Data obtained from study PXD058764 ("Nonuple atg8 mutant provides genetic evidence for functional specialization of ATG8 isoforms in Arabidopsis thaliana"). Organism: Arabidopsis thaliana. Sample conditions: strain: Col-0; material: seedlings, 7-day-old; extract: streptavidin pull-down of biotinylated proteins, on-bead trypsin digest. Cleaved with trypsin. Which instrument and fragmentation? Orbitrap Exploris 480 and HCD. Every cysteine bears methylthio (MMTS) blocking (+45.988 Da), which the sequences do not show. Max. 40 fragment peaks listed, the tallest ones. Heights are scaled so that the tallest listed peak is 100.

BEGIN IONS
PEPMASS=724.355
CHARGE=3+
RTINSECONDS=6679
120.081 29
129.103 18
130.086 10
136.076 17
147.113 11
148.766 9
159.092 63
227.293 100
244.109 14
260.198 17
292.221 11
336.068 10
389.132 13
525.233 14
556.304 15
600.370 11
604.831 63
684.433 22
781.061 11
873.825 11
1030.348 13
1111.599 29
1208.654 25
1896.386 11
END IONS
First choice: EGCVLTAGWPPSNEPDLVLK, 0.90
Molecular formula: C96H151N23O30S2; Monoisotopic mass: 2170.0439 Da; Matched intensity: 57%; Bonds covered: 6 of 19; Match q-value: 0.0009; Stretches of unproven order: E1-C3, V4-W9, P11-E14, P15-V18
Ion assignments: 147.113 -> y1+; 260.198 -> y2+; 684.433 -> y6+; 1111.599 -> y10+; 556.304 -> y10++; 1208.654 -> y11+; 604.831 -> y11++; 336.068 -> b3+; 129.103 -> y1-H2O+; 130.086 -> y1-NH3+; 244.109 -> int. GW; 525.233 -> int. PPSNE; 159.092 -> immonium W